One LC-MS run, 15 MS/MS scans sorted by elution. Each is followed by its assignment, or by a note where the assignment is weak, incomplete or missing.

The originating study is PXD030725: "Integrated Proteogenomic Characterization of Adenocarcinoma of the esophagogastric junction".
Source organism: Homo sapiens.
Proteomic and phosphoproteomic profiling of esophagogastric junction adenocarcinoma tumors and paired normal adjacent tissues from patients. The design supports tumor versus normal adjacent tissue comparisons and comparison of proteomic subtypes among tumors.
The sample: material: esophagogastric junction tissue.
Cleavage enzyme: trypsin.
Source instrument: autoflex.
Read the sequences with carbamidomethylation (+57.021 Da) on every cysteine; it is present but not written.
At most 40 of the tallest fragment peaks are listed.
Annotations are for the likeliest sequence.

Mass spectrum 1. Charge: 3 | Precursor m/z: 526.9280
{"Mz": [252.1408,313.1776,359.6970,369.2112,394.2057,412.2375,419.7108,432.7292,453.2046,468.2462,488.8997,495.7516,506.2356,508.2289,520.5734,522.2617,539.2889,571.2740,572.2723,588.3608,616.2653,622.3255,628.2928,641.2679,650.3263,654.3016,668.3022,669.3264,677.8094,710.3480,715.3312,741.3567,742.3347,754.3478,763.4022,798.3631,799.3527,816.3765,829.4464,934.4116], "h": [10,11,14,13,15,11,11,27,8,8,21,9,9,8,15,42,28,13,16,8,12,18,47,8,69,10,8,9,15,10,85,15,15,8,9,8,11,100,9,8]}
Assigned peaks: 394.21 [b4], 522.26 [b5], 571.27 [y4], 622.33 [a6], 628.29 [y5], 650.33 [b6], 715.33 [y6], 741.36 [y13^2+], 763.40 [b7], 798.36 [y7-H2O], 799.35 [y7-NH3], 816.38 [y7]
Candidate: PPAQQQITSGQMHR, very high

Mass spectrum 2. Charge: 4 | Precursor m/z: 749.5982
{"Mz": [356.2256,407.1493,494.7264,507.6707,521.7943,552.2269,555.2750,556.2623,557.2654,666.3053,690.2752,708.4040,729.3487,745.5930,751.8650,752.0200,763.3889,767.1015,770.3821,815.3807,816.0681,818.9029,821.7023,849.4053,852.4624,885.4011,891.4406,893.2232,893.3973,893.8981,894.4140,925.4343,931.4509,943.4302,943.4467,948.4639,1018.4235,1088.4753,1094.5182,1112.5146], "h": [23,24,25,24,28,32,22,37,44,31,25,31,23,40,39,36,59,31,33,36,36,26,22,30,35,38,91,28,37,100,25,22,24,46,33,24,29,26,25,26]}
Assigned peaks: 552.23 [b5], 556.26 [y9^2+], 729.35 [b15^2+], 763.39 [y6], 815.38 [y23^3+], 891.44 [y7], 893.40 [b18^2+], 931.45 [y8-NH3], 948.46 [y8], 1088.48 [b11], 1094.52 [y9-NH3]
Candidate: N[+0.9840]SSYVHGGVDASGKPQEAVYGQNDIHHK, moderate

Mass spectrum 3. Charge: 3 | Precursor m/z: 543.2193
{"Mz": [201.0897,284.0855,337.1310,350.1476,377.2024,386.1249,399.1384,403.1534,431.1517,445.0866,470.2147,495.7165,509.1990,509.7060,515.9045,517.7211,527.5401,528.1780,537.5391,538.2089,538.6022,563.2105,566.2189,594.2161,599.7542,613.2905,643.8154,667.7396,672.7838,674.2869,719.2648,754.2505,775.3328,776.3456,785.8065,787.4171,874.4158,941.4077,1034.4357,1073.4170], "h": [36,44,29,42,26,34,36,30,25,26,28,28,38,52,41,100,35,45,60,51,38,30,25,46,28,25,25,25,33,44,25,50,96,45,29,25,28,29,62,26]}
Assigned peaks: 284.09 [b3], 377.20 [y3], 431.15 [b4], 509.20 [y8-NH3^2+], 517.72 [y8^2+], 537.54 [precursor-NH3^3+], 566.22 [a5], 594.22 [b5], 672.78 [y10^2+], 674.29 [y5], 754.25 [b6], 775.33 [y6], 785.81 [y12^2+], 874.42 [y7], 1034.44 [y8]
Candidate: GED[-18.0106]FYCVTCHETK, low; else GE[-18.0106]DFYCVTCHETK, very low
The peaks do not settle the modification site.

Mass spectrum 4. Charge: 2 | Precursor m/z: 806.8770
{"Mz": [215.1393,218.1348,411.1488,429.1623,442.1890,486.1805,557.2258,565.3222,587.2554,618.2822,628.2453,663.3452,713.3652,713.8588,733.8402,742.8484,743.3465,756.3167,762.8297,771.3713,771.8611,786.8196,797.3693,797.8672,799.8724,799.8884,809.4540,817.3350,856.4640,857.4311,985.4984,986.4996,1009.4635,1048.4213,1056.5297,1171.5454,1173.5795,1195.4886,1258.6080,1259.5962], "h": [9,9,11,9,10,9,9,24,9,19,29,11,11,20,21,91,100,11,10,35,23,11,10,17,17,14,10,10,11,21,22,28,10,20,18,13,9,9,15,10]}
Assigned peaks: 429.16 [int(PESD)], 442.19 [b5], 557.23 [b6], 628.25 [b7], 733.84 [y13-H2O^2+], 742.85 [y13^2+], 743.35 [y13^2+ isotope], 756.32 [b8], 771.37 [y14^2+], 797.87 [precursor-H2O^2+], 857.43 [y7], 985.50 [y8], 1048.42 [b10], 1056.53 [y9], 1171.55 [y10], 1195.49 [b11], 1258.61 [y11]
Candidate: AGPESDAQYQ[+0.9840]FTGIK, high; else AGPESDAQ[+0.9840]YQFTGIK, very low
The peaks do not settle the modification site.

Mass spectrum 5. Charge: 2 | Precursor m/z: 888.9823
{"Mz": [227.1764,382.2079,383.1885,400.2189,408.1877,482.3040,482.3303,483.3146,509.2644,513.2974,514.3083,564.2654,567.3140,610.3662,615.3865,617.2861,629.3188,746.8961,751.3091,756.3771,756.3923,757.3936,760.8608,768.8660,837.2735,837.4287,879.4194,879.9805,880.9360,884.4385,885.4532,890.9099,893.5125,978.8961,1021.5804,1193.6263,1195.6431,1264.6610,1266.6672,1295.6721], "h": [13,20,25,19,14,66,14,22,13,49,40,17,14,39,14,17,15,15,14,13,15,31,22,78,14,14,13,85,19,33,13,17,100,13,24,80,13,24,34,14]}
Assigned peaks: 382.21 [b4-H2O], 383.19 [b4-NH3], 400.22 [b4], 482.30 [y4], 513.30 [b5], 567.31 [b6-NH3], 610.37 [y5], 756.39 [b8], 879.98 [precursor-H2O^2+], 884.44 [b9], 893.51 [y8], 1021.58 [y9], 1193.63 [y11], 1264.66 [y12], 1295.67 [b13]
Candidate: QVTALAGDQPSVQPPLR, high

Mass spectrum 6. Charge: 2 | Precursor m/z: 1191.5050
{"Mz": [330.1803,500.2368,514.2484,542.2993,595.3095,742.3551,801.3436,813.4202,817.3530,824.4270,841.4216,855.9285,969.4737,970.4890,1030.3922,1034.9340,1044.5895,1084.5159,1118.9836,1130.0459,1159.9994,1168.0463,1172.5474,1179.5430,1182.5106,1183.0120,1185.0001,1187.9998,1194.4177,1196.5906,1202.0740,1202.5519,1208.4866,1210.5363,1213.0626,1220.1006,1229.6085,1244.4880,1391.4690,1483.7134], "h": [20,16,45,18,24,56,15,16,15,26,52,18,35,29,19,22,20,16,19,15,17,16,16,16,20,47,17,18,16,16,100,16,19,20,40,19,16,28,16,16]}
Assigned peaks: 514.25 [b5], 595.31 [b6-H2O], 742.36 [b7], 841.42 [b8], 969.47 [b9], 1030.39 [y8], 1034.93 [y18^2+], 1084.52 [b10], 1182.51 [precursor-H2O^2+], 1183.01 [precursor-NH3^2+]
Candidate: ELAAEVEVQDGPNEDGEM[+15.9949]FMR, very low; else ELAAEVEVQDGPNEDGEMFM[+15.9949]R, very low
The peaks do not settle the modification site.

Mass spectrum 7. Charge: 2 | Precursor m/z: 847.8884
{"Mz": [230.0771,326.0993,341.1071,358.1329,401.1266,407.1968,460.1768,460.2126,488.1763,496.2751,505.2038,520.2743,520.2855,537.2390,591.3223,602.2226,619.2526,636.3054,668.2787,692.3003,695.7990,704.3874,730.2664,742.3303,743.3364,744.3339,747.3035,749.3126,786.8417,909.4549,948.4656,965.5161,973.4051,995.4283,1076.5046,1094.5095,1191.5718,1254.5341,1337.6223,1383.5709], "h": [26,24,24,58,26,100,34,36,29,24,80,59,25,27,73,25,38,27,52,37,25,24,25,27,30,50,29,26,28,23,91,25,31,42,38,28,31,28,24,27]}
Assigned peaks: 230.08 [b2], 341.11 [b3-NH3], 358.13 [b3], 407.20 [y3], 488.18 [b4-NH3], 505.20 [b4], 520.29 [y4], 591.32 [y5], 602.22 [b5-NH3], 619.25 [b5], 704.39 [y6], 730.27 [b6-NH3], 747.30 [b6], 948.47 [y8], 1337.62 [y11]
Candidate: NN[+0.9840]QFNQDELALMEK, low; else N[+0.9840]NQFNQDELALMEK, very low
The peaks do not settle the modification site.

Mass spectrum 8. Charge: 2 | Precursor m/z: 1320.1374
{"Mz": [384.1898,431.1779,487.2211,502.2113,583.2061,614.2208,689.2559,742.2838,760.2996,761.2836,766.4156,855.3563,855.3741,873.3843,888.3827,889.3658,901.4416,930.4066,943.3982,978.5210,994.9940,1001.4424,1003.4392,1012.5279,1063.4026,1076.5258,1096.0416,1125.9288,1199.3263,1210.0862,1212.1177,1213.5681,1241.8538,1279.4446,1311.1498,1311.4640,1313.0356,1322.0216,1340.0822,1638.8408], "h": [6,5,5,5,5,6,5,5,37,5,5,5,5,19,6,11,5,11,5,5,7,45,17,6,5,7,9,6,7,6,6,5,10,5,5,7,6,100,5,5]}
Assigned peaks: 431.18 [int(ETEA)], 689.26 [b6], 742.28 [b7-H2O], 760.30 [b7], 855.37 [b8-H2O], 873.38 [b8], 930.41 [b9], 1001.44 [b10], 1638.84 [y16]
Candidate: EEETEAAIGAPPTATEGPETKPVLMA, low

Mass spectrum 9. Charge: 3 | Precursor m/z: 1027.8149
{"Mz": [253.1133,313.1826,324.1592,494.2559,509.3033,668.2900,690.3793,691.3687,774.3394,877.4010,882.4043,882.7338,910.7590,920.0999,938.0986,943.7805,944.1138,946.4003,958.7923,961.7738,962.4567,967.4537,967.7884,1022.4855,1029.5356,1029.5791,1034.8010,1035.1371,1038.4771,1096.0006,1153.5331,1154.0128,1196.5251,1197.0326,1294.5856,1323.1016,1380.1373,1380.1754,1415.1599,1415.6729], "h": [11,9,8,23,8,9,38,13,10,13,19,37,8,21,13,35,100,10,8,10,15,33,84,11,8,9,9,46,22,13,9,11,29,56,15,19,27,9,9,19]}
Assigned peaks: 253.11 [y2], 324.16 [y3], 494.26 [y5], 509.30 [int(PVGLAA)], 668.29 [b11^2+], 690.38 [y7], 774.34 [b13^2+], 946.40 [b8], 1038.48 [b19^2+], 1196.53 [b22^2+], 1197.03 [b22^2+ isotope], 1294.59 [b24^2+], 1323.10 [b25^2+], 1415.16 [b27^2+], 1415.67 [b27^2+ isotope]
Candidate: ESGYMHIQCTKPDTVGSALNDSPVGLAAY, high

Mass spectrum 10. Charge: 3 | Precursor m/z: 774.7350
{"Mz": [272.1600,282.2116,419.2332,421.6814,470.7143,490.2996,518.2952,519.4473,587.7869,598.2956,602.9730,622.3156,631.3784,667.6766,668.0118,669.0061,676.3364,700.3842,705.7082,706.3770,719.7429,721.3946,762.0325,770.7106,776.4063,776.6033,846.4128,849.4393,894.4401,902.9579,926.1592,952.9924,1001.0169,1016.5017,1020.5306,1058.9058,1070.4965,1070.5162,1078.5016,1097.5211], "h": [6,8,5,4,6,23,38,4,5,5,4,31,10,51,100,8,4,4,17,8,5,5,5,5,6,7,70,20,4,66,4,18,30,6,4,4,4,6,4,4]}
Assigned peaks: 419.23 [b4], 490.30 [a5], 518.30 [b5], 598.30 [int(PTVHY)], 622.32 [y5], 631.38 [b6], 667.68 [y18^3+], 668.01 [y18^3+ isotope], 846.41 [y15^2+], 849.44 [y8], 894.44 [y16-NH3^2+], 902.96 [y16^2+], 1001.02 [y18^2+]
Candidate: [-18.0106]-EPIPVLPTVHYNMGGIPTNYK, low

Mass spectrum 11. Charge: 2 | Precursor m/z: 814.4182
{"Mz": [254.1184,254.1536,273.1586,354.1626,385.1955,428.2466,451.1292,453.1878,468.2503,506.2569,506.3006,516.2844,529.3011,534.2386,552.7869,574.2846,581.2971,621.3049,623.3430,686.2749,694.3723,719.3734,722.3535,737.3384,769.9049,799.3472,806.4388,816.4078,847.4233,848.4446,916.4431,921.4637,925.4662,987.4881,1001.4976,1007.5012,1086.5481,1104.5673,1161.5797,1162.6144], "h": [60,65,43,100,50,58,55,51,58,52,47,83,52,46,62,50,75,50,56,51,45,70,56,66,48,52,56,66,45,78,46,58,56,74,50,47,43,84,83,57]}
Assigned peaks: 354.16 [y3], 506.26 [y5-H2O], 516.28 [b5-H2O], 623.34 [y6], 694.37 [y7], 719.37 [b7], 847.42 [b9], 916.44 [b10-H2O], 987.49 [b11-H2O], 1086.55 [b12-H2O], 1104.57 [b12], 1161.58 [b13]
Candidate: AIFTTGQGASAVGLTAY, high

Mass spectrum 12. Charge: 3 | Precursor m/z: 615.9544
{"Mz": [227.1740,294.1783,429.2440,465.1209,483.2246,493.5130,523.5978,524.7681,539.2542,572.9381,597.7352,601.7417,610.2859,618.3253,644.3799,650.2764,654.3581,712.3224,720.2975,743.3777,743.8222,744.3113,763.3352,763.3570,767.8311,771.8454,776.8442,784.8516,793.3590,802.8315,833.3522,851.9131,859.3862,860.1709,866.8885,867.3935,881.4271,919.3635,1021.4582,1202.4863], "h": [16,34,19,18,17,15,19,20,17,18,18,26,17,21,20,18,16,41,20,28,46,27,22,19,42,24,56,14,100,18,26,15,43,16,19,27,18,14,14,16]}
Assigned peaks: 294.18 [y2], 601.74 [y10^2+], 610.29 [precursor-NH3^3+], 644.38 [b6], 650.28 [y5-NH3], 743.82 [y13^2+], 784.85 [y14-NH3^2+], 793.36 [y14^2+], 866.89 [y15^2+], 867.39 [y15^2+ isotope], 881.43 [y7], 1202.49 [y10]
Candidate: LFVGNLPADITEDEFK and a calcium ion in place of two protons (+37.947 Da), position not fixed by the fragments, low

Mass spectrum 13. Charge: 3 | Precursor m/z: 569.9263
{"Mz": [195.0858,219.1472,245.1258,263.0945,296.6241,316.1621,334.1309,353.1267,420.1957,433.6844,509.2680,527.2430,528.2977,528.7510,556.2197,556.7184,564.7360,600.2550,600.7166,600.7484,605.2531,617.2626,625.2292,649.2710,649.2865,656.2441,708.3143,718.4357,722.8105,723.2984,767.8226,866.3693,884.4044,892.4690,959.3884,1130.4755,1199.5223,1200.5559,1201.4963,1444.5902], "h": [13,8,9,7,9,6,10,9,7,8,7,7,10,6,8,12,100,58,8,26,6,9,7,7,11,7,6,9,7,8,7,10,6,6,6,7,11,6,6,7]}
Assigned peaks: 195.09 [b2], 245.13 [int(PF)], 316.16 [int(APF)], 433.68 [b7^2+], 509.27 [y4], 556.22 [b9-NH3^2+], 564.74 [b9^2+], 600.26 [b10^2+], 866.37 [b7], 1199.52 [b10]
Candidate: HGHVCFQFDAPFVF, moderate

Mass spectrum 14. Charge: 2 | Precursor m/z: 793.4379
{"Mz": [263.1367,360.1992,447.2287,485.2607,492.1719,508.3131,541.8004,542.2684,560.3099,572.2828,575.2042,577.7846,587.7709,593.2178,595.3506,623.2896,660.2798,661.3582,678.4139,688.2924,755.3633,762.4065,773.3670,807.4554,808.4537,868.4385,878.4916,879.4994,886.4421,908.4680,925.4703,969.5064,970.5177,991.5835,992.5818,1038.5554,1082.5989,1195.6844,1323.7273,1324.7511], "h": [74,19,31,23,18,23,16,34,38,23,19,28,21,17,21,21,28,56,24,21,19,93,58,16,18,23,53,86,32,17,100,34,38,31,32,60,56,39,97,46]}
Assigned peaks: 263.14 [y2], 485.26 [b10^2+], 541.80 [b11^2+], 595.35 [b6], 969.51 [b10], 970.52 [b10 isotope], 1082.60 [b11], 1195.68 [b12], 1323.73 [b13]
Candidate: KGPNVVGPYGLLQPF, moderate

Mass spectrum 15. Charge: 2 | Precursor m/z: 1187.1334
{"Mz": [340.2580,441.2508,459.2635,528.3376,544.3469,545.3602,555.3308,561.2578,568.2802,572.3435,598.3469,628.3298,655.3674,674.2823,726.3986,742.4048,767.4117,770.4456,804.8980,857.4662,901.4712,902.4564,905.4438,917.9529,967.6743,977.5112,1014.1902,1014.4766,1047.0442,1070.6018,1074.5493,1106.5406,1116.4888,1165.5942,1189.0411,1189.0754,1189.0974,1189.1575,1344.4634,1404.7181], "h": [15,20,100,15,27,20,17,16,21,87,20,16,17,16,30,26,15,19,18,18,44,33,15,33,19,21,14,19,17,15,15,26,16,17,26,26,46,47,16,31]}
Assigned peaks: no ion series assigned
Candidate: not identified